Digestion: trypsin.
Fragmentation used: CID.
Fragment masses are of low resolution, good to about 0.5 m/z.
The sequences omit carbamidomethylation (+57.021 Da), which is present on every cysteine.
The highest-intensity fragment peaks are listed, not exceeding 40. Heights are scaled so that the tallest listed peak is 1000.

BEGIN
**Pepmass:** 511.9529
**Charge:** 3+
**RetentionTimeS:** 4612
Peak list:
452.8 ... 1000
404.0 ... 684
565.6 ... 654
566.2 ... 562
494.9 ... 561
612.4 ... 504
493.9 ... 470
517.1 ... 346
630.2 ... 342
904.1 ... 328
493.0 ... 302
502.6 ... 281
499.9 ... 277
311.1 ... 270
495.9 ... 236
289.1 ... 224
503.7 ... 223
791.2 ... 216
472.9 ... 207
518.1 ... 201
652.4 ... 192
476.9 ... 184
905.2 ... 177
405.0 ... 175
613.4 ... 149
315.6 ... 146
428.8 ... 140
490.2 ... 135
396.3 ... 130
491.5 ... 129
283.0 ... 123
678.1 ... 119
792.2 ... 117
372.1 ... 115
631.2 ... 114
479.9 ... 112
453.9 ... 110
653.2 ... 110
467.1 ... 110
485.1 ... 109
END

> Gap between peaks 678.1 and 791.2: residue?
Observed 113.1, residue mass 113.1, matched to leucine or isoleucine (L/I).

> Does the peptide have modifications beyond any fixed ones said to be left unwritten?
No, there is none to report.

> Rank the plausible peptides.
YFPQAAILLLDNR (0.99)

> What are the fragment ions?
a2: 283.0
y2: 289.1
b2: 311.1
y5++: 315.6
y6++: 372.1
b7++: 396.3
y3: 404.0
y3 isotope: 405.0
y7++: 428.8
b8++: 452.8
y4: 517.1
b10++: 565.6
y11++: 612.4
y5: 630.2
y5 isotope: 631.2
b6: 678.1
b7: 791.2
b7 isotope: 792.2
b8: 904.1
b8 isotope: 905.2

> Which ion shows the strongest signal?
m/z 452.8 is labelled b8++, which refers to the first 8 residues (YFPQAAIL), charge 2+.

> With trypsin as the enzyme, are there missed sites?
The peptide contains none.

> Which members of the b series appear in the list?
b2, b6, b7, b8 and b10.

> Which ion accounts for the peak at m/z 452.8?
m/z 452.8: b8++, the first 8 residues (YFPQAAIL), charge 2+.